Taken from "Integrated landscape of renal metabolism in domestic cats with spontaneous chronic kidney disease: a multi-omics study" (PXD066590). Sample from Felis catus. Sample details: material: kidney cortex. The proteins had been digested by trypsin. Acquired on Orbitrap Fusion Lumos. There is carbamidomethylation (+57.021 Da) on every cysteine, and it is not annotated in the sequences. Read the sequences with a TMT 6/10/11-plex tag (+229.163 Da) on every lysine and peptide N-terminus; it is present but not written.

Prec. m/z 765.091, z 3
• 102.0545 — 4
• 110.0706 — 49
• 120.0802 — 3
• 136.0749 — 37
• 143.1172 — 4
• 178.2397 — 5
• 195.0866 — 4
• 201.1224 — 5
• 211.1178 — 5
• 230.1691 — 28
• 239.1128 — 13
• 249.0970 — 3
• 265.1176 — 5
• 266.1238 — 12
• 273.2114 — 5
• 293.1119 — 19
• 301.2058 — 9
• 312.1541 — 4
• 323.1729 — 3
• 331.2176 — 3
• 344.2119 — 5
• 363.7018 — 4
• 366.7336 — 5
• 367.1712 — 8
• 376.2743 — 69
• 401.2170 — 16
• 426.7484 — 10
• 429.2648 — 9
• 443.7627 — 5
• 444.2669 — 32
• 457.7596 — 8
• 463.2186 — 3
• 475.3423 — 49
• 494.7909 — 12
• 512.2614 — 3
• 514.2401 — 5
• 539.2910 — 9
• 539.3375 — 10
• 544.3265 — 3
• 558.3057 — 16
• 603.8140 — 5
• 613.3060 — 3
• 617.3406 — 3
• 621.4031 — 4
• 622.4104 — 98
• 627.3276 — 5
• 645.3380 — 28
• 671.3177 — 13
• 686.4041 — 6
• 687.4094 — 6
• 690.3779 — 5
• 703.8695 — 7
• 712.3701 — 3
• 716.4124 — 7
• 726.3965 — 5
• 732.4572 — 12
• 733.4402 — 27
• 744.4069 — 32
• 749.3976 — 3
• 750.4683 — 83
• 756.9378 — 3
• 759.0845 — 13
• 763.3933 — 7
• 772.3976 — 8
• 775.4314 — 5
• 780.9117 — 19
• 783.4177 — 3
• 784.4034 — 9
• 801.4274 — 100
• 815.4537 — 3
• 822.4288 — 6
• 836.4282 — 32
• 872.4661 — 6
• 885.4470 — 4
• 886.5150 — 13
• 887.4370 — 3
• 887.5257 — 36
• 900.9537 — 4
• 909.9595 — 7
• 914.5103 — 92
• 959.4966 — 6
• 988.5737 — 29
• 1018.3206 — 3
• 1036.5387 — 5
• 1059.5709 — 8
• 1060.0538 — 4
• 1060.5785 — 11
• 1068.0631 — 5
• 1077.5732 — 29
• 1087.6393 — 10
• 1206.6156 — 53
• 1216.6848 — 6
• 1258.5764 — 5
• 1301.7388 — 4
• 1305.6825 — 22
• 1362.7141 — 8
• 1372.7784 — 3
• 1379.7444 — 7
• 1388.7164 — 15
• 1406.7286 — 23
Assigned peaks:
376.2743	y1 +K
475.3423	y2 +V
622.4104	y3 +F
750.4683	y4 +Q
887.5257	y5 +H
444.2669	y5^2
988.5737	y6 +T
494.7909	y6^2
1087.6393	y7 +V
544.3265	y7^2
1216.6848	y8 +E
1379.7444	y9 +Y
690.3779	y9^2
775.4314	y11^2 +GI
301.2058	b1 +A
429.2648	b2 +Q
558.3057	b3 +E
645.3380	b4 +S
744.4069	b5 +V
801.4274	b6 +G
914.5103	b7 +I
1077.5732	b8 +Y
1206.6156	b9 +E
1305.6825	b10 +V
1406.7286	b11 +T
772.3976	b12^2 +H
836.4282	b13^2 +Q
909.9595	b14^2 +F
959.4966	b15^2 +V
732.4572	y4-H2O
733.4402	y4-NH3
1362.7141	y9-NH3
627.3276	b4-H2O
726.3965	b5-H2O
783.4177	b6-H2O
784.4034	b6-NH3
1059.5709	b8-H2O
1388.7164	b11-H2O
763.3933	b12-H2O^2
900.9537	b14-H2O^2
273.2114	a1
617.3406	a4
716.4124	a5
886.5150	a7
759.0845	parent-H2O^3
201.1224	int VT
211.1178	int TH-CO
239.1128	int TH
265.1176	int YE-CO
266.1238	int HQ
293.1119	int YE
367.1712	int THQ
463.2186	int GIYE
512.2614	int HQFV
514.2401	int THQF
102.0545	immonium E
110.0706	immonium H
120.0802	immonium F
136.0749	immonium Y
230.1691	tag ion
1060.5785	b8-H2O iso1
Proposed peptide: AQESVGIYEVTHQFVK, confident, 99%
PTMs: only the fixed ones
Molecular formula: C99[13C]8H167N23[15N]2O30
Taxon: Felis catus
Measured neutral mass: 2292.251 Da